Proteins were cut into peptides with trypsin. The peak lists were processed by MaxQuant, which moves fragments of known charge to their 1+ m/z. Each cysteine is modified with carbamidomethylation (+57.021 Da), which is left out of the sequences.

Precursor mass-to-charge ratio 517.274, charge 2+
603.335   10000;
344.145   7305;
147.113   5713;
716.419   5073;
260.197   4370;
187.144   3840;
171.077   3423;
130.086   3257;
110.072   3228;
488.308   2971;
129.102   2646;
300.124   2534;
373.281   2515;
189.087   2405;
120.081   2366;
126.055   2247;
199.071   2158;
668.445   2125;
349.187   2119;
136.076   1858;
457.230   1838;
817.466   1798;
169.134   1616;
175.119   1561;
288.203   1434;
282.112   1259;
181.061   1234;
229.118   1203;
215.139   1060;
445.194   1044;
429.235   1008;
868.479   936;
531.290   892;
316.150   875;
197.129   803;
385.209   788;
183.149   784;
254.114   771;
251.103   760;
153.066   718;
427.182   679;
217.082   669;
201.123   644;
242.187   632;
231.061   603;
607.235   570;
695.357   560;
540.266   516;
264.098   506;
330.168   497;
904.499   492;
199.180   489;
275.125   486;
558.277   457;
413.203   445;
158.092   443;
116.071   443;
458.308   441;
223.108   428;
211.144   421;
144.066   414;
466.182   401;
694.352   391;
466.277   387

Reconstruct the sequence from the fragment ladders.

The precursor has m/z 517.274 and charge 2+, which gives a neutral mass of 1032.533 Da.

Here is the y series, read from the C-terminus and starting from water plus a proton (19.018):
y1 147.113: +128.095 = K
y2 260.197: +113.084 = L/I
y3 373.281: +113.084 = L/I
y4 488.308: +115.027 = D
y5 603.335: +115.027 = D
y6 716.419: +113.084 = L/I
y7 817.466: +101.047 = T
y8 904.499: +87.033 = S
MH+ - last y ion: 129.04 = E

The peptide assignment is ESTLDDLLK, for which the calculated mass is 1032.534 Da. Note that the steps do not separate L from I.

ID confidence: very high
Explained peaks:
147.113  y1
260.197  y2
373.281  y3
488.308  y4
603.335  y5
716.419  y6
817.466  y7
904.499  y8
217.082  b2
129.102  y1-H2O
130.086  y1-NH3
242.187  y2-H2O
199.071  b2-H2O
413.203  b4-H2O
189.087  a2
187.144  int TL-CO
197.129  int TL-H2O
201.123  int LD-CO
215.139  int TL
229.118  int LD
231.061  int DD
330.168  int TLD
344.145  int LDD
445.194  int TLDD
457.230  int LDDL